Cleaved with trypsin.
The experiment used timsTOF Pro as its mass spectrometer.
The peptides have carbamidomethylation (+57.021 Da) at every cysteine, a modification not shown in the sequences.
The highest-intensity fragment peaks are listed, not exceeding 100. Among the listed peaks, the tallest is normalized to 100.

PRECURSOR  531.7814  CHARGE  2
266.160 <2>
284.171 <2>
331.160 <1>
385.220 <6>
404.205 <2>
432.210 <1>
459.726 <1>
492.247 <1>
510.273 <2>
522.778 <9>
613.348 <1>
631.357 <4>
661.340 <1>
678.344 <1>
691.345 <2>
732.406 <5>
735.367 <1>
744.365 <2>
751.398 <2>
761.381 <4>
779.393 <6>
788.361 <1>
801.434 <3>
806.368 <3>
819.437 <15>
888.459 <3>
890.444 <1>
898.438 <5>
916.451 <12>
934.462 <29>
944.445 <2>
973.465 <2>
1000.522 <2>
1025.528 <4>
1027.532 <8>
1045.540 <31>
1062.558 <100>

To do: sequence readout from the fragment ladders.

The precursor m/z of 531.7814 at charge 2+ translates to a neutral mass of 1061.548 Da.

y series, read from the C-terminus, beginning at water plus a proton (19.018):
y2 284.171: +265.153 = a gap (could be H + K, in either order)
y3 385.220: +101.049 = T
y5 631.357: +246.137 = a gap (could be F + V, in either order)
y6 732.406: +101.049 = T
y7 819.437: +87.031 = S
y8 934.462: +115.025 = D
From the end of the y ladder to the whole peptide (MH+): 128.09 = K

Take a proton (1.007) as the start and read the b series from the N-terminus:
b? 331.160: +330.153 = a gap of unknown composition
b? 432.210: +101.050 = T
b? 678.344: +246.134 = a gap (could be F + V, in either order)
b? 779.393: +101.049 = T
b? 916.451: +137.058 = H
From the final b ion to the whole peptide (MH+ minus water): 128.09 = K

That gives KDST(246.134 Da)THK; these steps do not settle the rest.

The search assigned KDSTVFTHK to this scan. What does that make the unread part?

- VF: calculated 246.137, observed 246.134
The whole peptide comes to 1061.551 Da, against 1061.548 measured.

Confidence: 99%
Matched peaks: 266.160 -> y2-H2O, 284.171 -> y2, 331.160 -> b3, 385.220 -> y3, 432.210 -> b4, 522.778 -> prec-H2O^2, 613.348 -> y5-H2O, 631.357 -> y5, 678.344 -> b6, 732.406 -> y6, 751.398 -> a7, 761.381 -> b7-H2O, 779.393 -> b7, 801.434 -> y7-H2O, 819.437 -> y7, 888.459 -> a8, 898.438 -> b8-H2O, 916.451 -> b8, 934.462 -> y8, 1062.558 -> prec